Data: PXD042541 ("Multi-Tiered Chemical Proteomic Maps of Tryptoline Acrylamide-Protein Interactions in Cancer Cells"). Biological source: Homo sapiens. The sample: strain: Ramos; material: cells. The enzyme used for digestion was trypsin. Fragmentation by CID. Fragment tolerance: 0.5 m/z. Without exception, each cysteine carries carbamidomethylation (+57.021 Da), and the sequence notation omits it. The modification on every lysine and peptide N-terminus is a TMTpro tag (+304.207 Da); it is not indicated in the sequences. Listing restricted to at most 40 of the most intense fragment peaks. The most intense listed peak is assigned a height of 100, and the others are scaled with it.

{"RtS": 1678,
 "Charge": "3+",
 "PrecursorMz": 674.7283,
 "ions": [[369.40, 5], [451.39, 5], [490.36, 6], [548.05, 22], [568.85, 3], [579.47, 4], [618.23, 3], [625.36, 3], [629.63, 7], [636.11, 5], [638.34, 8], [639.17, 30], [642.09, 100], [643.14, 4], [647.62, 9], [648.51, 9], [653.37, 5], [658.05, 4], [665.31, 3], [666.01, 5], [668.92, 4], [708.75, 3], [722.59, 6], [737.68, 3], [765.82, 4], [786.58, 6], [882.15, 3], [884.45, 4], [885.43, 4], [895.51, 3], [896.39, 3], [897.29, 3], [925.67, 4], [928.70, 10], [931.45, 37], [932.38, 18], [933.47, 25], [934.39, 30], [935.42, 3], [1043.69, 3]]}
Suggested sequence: KLEDYGEQK (confident, 99%)
PTMs: only the fixed ones; Molecular formula: C72[13C]21H151N15[15N]6O27; Precursor mass error: +0.8 ppm; Intensity explained: 17%; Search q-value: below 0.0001; From protein: DNA polymerase epsilon catalytic subunit A (POLE, Q07864); Observed mass: 2021.163 Da; Residues the ladder does not order: L2-E3
Fragment ions: y1 at 451.39, b4^2 at 548.05, y2 at 579.47, b5^2 at 629.63, b6^2 at 658.05, y3 at 708.75, b7^2 at 722.59, b1 at 737.68, b8^2 at 786.58, y5 at 928.70, y6 at 1043.69